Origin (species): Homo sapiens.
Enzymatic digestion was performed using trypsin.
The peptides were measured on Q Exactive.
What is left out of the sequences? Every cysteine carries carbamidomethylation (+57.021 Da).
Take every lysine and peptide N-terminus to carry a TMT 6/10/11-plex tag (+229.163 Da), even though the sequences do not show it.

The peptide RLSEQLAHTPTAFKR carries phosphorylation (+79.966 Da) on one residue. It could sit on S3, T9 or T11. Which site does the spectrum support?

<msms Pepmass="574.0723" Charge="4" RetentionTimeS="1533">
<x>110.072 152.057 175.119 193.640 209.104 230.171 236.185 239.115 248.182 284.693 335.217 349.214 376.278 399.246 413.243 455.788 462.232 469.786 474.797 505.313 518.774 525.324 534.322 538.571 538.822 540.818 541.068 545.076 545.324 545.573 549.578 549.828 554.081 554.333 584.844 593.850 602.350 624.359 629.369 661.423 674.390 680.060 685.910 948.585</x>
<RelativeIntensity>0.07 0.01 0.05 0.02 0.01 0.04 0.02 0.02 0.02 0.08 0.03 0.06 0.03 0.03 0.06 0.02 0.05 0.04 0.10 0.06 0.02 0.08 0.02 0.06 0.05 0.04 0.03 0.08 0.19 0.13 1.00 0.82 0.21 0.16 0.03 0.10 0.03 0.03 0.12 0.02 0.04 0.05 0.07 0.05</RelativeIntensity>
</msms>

S3, not T9, is consistent with y7^2 at 525.324, y8^2 at 593.850 and y9^2 at 629.369. Looking at y6^2 at 474.797, y8^2 at 593.850 and y9^2 at 629.369, the match is with S3, not with T11. With the modification at S3, the peptide reads RLS(ph)EQLAHTPTAFKR.

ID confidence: secure, 99%
Annotation: {"549.578": "precursor-H3PO4^4", "549.828": "precursor-H3PO4^4 13C", "629.369": "y9^2", "593.850": "y8^2", "474.797": "y6^2", "525.324": "y7^2", "284.693": "b3-H3PO4^2", "685.910": "y10^2", "110.072": "Imm-H", "349.214": "b4-H3PO4^2", "413.243": "b5-H3PO4^2", "948.585": "y6", "462.232": "b5^2", "175.119": "y1", "230.171": "intact tag", "469.786": "b6-H3PO4^2", "584.844": "y8-H2O^2", "624.359": "b9-H3PO4^2", "518.774": "b6^2", "193.640": "b1^2", "239.115": "int(HT)", "209.104": "int(AH)"}